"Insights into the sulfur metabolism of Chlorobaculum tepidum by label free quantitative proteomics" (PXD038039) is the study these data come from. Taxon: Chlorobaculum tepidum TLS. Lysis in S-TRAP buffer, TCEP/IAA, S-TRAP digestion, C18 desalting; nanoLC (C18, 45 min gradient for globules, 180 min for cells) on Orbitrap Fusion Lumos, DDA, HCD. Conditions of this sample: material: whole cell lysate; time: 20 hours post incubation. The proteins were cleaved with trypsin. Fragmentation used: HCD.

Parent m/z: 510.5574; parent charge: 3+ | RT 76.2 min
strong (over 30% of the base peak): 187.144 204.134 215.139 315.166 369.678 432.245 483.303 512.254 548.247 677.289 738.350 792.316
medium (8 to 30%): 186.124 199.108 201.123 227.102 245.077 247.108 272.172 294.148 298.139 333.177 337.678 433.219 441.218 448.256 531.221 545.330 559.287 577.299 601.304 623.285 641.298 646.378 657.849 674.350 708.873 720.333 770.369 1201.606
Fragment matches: 199.108: int. PE-CO, 227.102: int. PE, 245.077: int. DE, 294.148: y(2), 298.139: int. PEA, 337.678: y(6)-CH4SO^2, 369.678: y(6)^2, 433.219: b(3), 441.218: y(3), 448.256: y(4)-CH4SO, 512.254: y(4), 531.221: b(4)-NH3, 548.247: b(4), 577.299: y(5)-CH4SO, 623.285: y(5)-H2O, 641.298: y(5), 674.350: y(6)-CH4SO, 677.289: b(5), 720.333: y(6)-H2O, 738.350: y(6), 792.316: b(6)
Call: REFDEDPEAFM[Oxidation]K
Reliability: 99%
Next best: none found
Modifications: oxidation on M11
Formula: C66H96N16O24S
Share of listed intensity explained: 56%
Protein's organism: Chlorobaculum tepidum
Observed mass: 1528.650 Da
Order not shown by the fragments: R1-F3, M11-K12